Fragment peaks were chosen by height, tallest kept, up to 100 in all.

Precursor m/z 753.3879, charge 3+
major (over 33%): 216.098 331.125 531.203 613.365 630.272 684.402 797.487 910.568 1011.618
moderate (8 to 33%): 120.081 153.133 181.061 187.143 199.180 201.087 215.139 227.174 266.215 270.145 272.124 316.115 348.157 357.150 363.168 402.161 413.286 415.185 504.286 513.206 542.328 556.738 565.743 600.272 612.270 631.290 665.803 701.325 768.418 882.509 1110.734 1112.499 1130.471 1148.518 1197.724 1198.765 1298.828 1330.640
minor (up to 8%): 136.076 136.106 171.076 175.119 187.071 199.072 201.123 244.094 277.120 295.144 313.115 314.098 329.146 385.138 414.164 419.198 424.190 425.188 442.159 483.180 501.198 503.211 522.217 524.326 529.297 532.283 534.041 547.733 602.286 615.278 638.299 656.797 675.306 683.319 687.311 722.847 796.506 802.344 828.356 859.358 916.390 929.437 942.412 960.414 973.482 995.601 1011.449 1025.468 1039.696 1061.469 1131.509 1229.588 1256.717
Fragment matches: 797.49 (y7+), 1011.62 (y9+), 216.10 (b2+), 684.40 (y6+), 613.37 (y5+), 331.13 (b3+), 910.57 (y8+), 531.20 (b5+), 630.27 (b6+), 413.29 (y3+), 402.16 (b4+), 153.13 (y1+), 1197.72 (y11+), 316.12 (int DAE), 215.14 (int TL), 187.14 (int TL-CO), 542.33 (y4+), 120.08 (imm. F), 272.12 (int VGD), 266.22 (y2+), 1130.47 (b12-H2O+), 612.27 (b6-H2O+), 415.19 (int DAEV), 201.09 (int AE), 227.17 (int LL), 348.16 (int AEF), 199.18 (int LL-CO), 313.12 (b3-H2O+), 201.12 (int VT), 329.15 (int VGDG), 277.12 (int EF), 187.07 (int DA), 602.29 (a6+), 419.20 (int AAEF), 199.07 (b2-NH3+), 385.14 (b4-NH3+), 503.21 (a5+), 314.10 (b3-NH3+), 136.11 (y1-NH3+), 244.09 (int QD)
Candidates: {"SQDAEVGDGTTSVTLLAAEFLK(+6)": "99%"}
Modifications: a heavy SILAC label on K22
Calculated mass: 2257.1421 Da
Precursor error: -0.1 ppm
Cleavages seen: 15 of 21
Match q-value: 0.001
Organism: Homo sapiens
Precursor neutral mass: 2257.142 Da

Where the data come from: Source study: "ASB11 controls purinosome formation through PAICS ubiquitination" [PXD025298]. Species: Homo sapiens. The sample: material: kidney cells; treatment: proteasome inhibitor MG132; dose: 1 mM; time: 16 hours; medium: SILAC DMEM with 10% dialyzed fetal bovine serum; extract: K-ε-GG ubiquitin remnant peptide enrichment; method: SILAC (heavy Arg10/Lys6 vs light), Orbitrap Elite; silac mix: ASB11 overexpression (heavy) vs empty vector (light). Digestion was done with trypsin. Method used for fragmentation: HCD.